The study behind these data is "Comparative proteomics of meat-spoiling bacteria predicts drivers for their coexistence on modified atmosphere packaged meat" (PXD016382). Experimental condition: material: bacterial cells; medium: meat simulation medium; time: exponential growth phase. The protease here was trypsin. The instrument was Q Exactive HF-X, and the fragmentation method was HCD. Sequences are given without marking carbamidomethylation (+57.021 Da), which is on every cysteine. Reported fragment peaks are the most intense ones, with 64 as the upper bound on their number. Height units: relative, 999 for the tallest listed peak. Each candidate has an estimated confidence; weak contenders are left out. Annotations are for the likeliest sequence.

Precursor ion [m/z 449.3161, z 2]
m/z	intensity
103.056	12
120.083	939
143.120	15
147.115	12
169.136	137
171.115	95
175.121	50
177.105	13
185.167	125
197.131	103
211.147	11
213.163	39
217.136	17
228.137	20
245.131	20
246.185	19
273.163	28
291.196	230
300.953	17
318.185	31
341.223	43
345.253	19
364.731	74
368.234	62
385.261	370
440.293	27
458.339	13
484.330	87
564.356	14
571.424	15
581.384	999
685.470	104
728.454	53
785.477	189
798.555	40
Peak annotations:
147.115 y1
246.185 y2
345.253 y3
458.339 y4
571.424 y5
685.470 y6
798.555 y7
213.163 b2
440.293 b4
185.167 a2
Assignment: VLNLLVVK - 90%
Elemental formula: C43H80N10O10 | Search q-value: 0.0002 | Precursor neutral mass: 896.618 Da
Likely interfering peptide: LGFPVPIR (2+, m/z 449.79): b2 171.115, y1 175.121, b3 318.185, y3 385.261, y4 484.330, y5 581.384, y6 728.454, y7 785.477